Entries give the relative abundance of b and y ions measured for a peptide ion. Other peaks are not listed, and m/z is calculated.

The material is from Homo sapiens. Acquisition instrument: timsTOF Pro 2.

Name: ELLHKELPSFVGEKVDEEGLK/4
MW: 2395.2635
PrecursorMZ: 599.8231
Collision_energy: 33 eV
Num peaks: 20
243.134 38 b2
317.218 48 y3
446.261 47 y4
459.251 50 y8++
493.277 20 b4
552.283 42 y10++
575.304 36 y5
601.817 58 y11++
621.372 51 b5
675.351 100 y12++
690.330 31 y6
718.867 60 y13++
750.414 32 b6
767.393 46 y14++
789.399 63 y7
863.499 98 b7
917.494 39 y8
952.504 79 y17++
1047.583 38 b9
1103.558 30 y10

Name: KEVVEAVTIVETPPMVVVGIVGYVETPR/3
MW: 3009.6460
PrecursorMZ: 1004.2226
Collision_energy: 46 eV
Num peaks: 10
764.394 18 y6
821.415 71 y7
856.477 50 b8
856.974 74 y16++
861.971 100 b16++
920.484 73 y8
969.562 26 b9
1033.568 35 y9
1090.589 43 y10
1197.672 82 b11

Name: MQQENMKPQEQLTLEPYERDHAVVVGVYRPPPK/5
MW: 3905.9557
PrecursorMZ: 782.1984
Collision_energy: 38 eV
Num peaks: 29
260.106 68 b2
341.218 67 y3
388.165 77 b3
428.756 41 y7++
438.271 9 y4
506.801 59 y9++
517.208 65 b4
556.335 54 y10++
594.372 28 y5
622.774 100 b10++
631.250 47 b5
641.388 30 y12++
686.803 78 b11++
709.917 56 y13++
743.345 39 b12++
757.436 24 y6
856.504 31 y7
913.525 78 y8
987.439 27 b8
1012.594 94 y9
1040.060 39 y18++
1104.582 62 y19++
1111.662 40 y10
1161.124 43 y20++
1210.731 49 y11
1211.647 44 y21++
1281.768 31 y12
1313.605 31 b21++
1396.740 72 y24++

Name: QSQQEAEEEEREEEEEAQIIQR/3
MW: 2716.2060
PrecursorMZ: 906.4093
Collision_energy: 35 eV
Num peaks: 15
344.156 84 b3
529.346 61 y4
657.404 51 y5
672.787 86 b11++
728.441 33 y6
737.308 97 b12++
894.424 90 y14++
958.945 91 y15++
986.527 46 y8
995.393 57 b16++
1058.985 100 y17++
1094.941 93 b18++
1123.506 89 y18++
1151.483 98 b19++
1208.025 48 b20++

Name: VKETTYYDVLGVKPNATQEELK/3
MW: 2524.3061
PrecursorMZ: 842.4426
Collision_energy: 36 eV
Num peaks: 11
228.171 60 b2
458.261 45 b4
579.312 64 y10++
657.357 58 y12++
763.433 29 y14++
984.010 30 y17++
1029.521 51 y9
1085.057 66 y19++
1149.579 100 y20++
1157.616 36 y10
1269.636 30 b11

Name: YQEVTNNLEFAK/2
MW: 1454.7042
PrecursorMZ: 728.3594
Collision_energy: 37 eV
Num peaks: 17
292.129 47 b2
365.218 39 y3
421.172 39 b3
494.261 30 y4
520.240 36 b4
607.345 38 y5
621.288 22 b5
721.388 81 y6
835.431 33 y7
849.374 27 b7
936.479 100 y8
962.458 2 b8
1035.547 57 y9
1091.500 27 b9
1164.589 95 y10
1292.648 15 y11
1309.606 15 b11

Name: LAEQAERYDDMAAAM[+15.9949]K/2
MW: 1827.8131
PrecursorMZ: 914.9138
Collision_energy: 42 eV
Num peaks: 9
365.185 94 y3
436.222 100 y4
638.300 93 y6
753.327 67 y7
1076.501 60 b9
1191.528 37 b10
1322.568 74 b11
1535.679 50 b14
1682.715 55 b15

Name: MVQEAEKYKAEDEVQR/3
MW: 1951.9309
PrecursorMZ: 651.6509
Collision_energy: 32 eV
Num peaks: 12
488.217 40 b4
531.289 48 y4
569.280 100 y9++
646.315 65 y5
697.849 12 y11++
733.368 75 y12++
775.358 37 y6
797.889 70 y13++
846.395 60 y7
861.918 76 y14++
911.453 20 y15++
1137.553 25 y9

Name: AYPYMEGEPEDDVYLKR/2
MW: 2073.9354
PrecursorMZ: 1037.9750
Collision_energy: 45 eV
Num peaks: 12
332.160 49 b3
416.298 55 y3
495.224 88 b4
579.361 74 y4
626.264 55 b5
755.307 100 b6
812.328 68 b7
941.371 41 b8
1037.526 42 y8
1134.579 59 y9
1320.643 55 y11
1496.589 39 b13

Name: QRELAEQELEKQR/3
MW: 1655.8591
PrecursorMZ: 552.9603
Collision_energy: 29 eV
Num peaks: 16
337.203 57 y5++
364.190 94 b6++
431.272 61 y3
465.754 69 y7++
492.741 52 b8++
527.294 48 b4
560.315 64 y4
565.794 70 y9++
598.331 68 b5
673.399 100 y5
727.373 55 b6
802.442 28 y6
855.432 42 b7
984.474 23 b8
1097.559 59 b9
1130.580 47 y9

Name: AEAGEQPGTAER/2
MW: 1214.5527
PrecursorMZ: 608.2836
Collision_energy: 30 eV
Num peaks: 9
458.188 42 b5
586.247 71 b6
630.321 100 y6
683.299 36 b7
740.321 47 b8
758.379 83 y7
912.406 15 b10
944.443 26 y9
1015.480 59 y10

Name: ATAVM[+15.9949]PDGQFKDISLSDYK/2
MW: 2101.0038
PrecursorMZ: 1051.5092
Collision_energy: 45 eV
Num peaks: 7
512.235 57 y4
625.319 59 y5
702.313 43 b7
712.351 83 y6
940.462 44 y8
1215.626 21 y10
1390.667 100 b13

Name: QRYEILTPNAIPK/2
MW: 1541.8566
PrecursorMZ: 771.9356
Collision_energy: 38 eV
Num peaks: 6
244.166 75 y2
690.357 62 b5
740.430 100 y7
803.441 33 b6
904.489 60 b7
1299.706 40 b11